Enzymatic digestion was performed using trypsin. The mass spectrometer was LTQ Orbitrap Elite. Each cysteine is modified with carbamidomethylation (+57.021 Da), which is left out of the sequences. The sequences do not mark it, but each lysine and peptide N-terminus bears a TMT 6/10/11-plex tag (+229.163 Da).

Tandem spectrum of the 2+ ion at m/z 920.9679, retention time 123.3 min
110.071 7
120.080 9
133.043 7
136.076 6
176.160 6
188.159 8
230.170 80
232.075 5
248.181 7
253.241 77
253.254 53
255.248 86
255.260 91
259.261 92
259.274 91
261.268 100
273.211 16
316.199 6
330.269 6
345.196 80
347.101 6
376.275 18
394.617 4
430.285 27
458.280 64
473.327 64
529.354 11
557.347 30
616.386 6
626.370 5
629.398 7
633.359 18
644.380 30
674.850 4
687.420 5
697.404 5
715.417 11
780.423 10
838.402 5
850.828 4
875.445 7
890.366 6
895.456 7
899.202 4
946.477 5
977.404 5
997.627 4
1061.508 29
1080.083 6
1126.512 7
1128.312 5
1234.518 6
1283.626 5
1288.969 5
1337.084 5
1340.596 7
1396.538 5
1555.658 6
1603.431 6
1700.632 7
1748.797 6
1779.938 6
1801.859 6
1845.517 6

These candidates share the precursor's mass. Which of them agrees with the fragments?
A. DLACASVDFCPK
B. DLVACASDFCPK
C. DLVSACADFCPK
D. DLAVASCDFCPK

Option C, DLVSACADFCPK.

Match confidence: 99%
What each peak is: 376.28 y1 | 473.33 y2 | 633.36 y3 | 780.42 y4 | 895.46 y5 | 1126.51 y7 | 345.20 b1 | 458.28 b2 | 557.35 b3 | 644.38 b4 | 715.42 b5 | 875.45 b6 | 946.48 b7 | 1061.51 b8 | 626.37 b4-H2O | 697.40 b5-H2O | 430.29 a2 | 529.35 a3 | 616.39 a4 | 687.42 a5 | 347.10 internal CAD | 120.08 imm F | 133.04 imm C(cam) | 230.17 whole tag